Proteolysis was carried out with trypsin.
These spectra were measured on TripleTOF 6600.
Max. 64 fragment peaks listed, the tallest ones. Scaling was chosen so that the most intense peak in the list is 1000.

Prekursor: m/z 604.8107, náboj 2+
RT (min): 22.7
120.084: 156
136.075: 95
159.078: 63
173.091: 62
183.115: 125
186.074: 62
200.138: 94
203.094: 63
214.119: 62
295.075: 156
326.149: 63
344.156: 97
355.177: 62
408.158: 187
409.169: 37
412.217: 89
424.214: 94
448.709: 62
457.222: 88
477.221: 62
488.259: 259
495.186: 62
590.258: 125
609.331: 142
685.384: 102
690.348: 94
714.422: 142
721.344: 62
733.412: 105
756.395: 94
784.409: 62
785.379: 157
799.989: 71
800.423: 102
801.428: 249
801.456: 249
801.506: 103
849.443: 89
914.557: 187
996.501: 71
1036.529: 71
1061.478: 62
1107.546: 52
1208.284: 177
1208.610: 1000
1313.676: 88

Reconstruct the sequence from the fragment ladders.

In neutral form, the 2+ precursor at m/z 604.8107 has a mass of 1207.607 Da.

From a start of water plus a proton (19.018), the y ions read from the C-terminal end:
y? 488.259: +469.241 = a stretch that the mass alone does not identify
y? 714.422: +226.163 = possibly L/I + L/I
y? 801.456: +87.034 = S
y? 914.557: +113.101 = L/I
Step from the final y ion to the whole peptide (MH+): 294.06 = possibly M(+15.99) + M(+15.99)

b series | from N-terminus | start H+ (1.007):
b2 295.075: +294.068 = possibly M(+15.99) + M(+15.99)
b3 408.158: +113.083 = L/I
b4 495.186: +87.028 = S
b6 721.344: +226.158 = possibly L/I + L/I
Step from the last b ion to MH+ less water: 469.26 = a stretch that the mass alone does not identify

Partial sequence: <gap 294.068>LS<gap 226.158><gap 469.241>. L = Leu or Ile.

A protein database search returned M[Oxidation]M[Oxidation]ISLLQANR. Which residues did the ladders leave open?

The gap of 294.068 is M[Oxidation]M[Oxidation], calculated 294.071.
The gap of 226.158 is LL, calculated 226.168.
The gap of 469.241 is QANR, calculated 469.240.
Peptide mass: 1207.605 Da (calculated).

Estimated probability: 0.99
Peak identities:
* 295.075 = b2+
* 408.158 = b3+
* 488.259 = y4+
* 495.186 = b4+
* 590.258 = b5-H2O+
* 714.422 = y6+
* 721.344 = b6+
* 784.409 = y7-NH3+
* 801.456 = y7+
* 849.443 = b7+
* 914.557 = y8+
* 1208.610 = precursor+